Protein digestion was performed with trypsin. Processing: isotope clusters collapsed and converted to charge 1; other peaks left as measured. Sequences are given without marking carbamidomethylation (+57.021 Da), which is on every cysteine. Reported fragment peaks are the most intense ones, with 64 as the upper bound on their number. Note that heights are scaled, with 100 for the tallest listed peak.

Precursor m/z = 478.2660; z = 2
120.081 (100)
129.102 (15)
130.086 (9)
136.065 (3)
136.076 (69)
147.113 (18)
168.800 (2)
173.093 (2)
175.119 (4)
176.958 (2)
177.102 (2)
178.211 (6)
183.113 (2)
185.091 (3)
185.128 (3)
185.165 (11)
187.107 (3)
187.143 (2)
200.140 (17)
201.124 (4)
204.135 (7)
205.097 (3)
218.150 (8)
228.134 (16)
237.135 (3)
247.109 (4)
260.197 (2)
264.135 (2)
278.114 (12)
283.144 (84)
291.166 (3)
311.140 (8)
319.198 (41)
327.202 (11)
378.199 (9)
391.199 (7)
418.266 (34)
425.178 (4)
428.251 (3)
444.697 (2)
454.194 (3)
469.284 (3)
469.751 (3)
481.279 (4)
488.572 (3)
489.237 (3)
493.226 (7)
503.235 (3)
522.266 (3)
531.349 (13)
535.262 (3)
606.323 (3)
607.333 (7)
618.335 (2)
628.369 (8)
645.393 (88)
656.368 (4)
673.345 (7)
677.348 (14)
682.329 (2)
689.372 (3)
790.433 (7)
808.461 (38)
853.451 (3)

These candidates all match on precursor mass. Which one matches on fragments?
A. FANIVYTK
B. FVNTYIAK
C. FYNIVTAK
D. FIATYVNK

FYNIVTAK, candidate C.

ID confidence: very strong
Fragment annotation: 120.081 immonium F; 129.102 y1-H2O; 130.086 y1-NH3; 136.076 immonium Y; 147.113 y1; 173.093 int TA; 200.140 y2-H2O; 201.124 y2-NH3; 218.150 y2; 228.134 int NI; 278.114 int YN; 283.144 a2; 311.140 b2; 319.198 y3; 327.202 int NIV; 391.199 int YNI; 418.266 y4; 425.178 b3; 428.251 int NIVT; 469.751 precursor-NH3++; 531.349 y5; 628.369 y6-NH3; 645.393 y6; 808.461 y7